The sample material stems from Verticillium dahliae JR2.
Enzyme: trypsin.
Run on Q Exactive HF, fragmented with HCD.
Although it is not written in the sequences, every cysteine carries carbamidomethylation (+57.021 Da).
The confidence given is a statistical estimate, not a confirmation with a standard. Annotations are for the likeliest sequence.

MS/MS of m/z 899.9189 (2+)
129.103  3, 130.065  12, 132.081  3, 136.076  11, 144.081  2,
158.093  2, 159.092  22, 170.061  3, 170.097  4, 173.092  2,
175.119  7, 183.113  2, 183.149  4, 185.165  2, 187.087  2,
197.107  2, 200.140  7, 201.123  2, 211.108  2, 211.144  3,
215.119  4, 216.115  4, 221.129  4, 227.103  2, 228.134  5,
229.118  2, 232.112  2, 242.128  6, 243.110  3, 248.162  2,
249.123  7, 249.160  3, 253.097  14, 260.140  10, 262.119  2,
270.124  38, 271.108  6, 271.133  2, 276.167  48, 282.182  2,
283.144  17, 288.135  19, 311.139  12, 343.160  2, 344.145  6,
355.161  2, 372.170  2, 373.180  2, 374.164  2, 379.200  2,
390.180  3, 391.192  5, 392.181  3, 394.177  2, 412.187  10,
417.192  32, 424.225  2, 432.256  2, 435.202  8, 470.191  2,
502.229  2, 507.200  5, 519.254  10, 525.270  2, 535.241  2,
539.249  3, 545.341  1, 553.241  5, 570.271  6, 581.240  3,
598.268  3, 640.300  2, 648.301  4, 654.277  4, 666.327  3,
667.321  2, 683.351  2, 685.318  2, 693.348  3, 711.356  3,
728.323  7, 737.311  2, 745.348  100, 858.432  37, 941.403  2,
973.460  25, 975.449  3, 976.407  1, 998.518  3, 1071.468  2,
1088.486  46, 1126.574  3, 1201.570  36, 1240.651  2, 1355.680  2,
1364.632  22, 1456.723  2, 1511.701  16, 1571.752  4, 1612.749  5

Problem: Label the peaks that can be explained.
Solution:
- y1 +R, 175.119
- y2 +T, 276.167
- y3 +D, 391.192
- y4 +Q, 519.254
- y5 +E, 648.301
- y6 +P, 745.348
- y7 +I, 858.432
- y8 +D, 973.460
- y9 +D, 1088.486
- y10 +L, 1201.570
- y11 +Y, 1364.632
- y12 +F, 1511.701
- y13 +T, 1612.749
- b2 +WT, 288.135
- b3 +F, 435.202
- b4 +Y, 598.268
- b5 +L, 711.356
- b7 +DD, 941.403
- y1-NH3, 158.093
- y3-H2O, 373.180
- y3-NH3, 374.164
- y4-NH3, 502.229
- y6-NH3, 728.323
- y9-NH3, 1071.468
- b2-H2O, 270.124
- b3-H2O, 417.192
- a2, 260.140
- a4, 570.271
- a5, 683.351
- int IP-CO, 183.149
- int LD-CO, 201.123
- int IP, 211.144
- int TF-CO, 221.129
- int PE, 227.103
- int LD, 229.118
- int TF, 249.123
- int FY-CO, 283.144
- int FY, 311.139
- int LDD, 344.145
- int PEQ, 355.161
- int YLD, 392.181
- int TFY-H2O, 394.177
- int TFY, 412.187
- int FYL, 424.225
- int PEQD, 470.191
- int TFYL, 525.270
- int FYLD, 539.249
- Y immonium, 136.076
- W immonium, 159.092

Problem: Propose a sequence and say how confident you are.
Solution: WTFYLDDIPEQDTR [0.99]

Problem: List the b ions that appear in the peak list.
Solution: b2, b3, b4, b5 and b7.